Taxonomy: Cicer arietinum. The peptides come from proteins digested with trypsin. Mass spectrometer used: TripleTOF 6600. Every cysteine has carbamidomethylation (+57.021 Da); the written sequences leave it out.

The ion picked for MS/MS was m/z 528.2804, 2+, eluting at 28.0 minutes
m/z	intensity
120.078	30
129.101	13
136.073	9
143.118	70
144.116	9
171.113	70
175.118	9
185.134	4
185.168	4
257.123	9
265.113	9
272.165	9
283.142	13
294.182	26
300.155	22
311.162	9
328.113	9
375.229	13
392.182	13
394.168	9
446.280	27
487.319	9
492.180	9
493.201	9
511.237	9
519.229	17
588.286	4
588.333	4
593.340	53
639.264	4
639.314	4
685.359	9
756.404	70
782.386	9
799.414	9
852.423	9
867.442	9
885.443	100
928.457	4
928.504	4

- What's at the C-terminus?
  The residue is arginine (R).

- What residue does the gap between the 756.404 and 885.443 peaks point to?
  The gap equals 129.039 and corresponds to glutamate (E), which has a residue mass of 129.043.

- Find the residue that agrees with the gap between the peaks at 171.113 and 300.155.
  Measured gap 129.042 versus residue mass 129.043: a match to glutamate (E).

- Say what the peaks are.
  175.118: y1 +R; 375.229: y3 +LS; 593.340: y5 +FA; 756.404: y6 +Y; 885.443: y7 +E; 171.113: b2 +AV; 300.155: b3 +E; 867.442: y7-H2O; 143.118: a2; 392.182: internal-VEY; 120.078: F immonium; 136.073: Y immonium

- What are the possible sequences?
  AVEYFALSR [confident]

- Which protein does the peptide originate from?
  AP-2 complex subunit alpha (LOC101491704, A0A1S2XG74), residues 573 to 581.

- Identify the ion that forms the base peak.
  m/z: 885.443 | Ion: y7 | Description: the last 7 residues (EYFALSR), charge 1+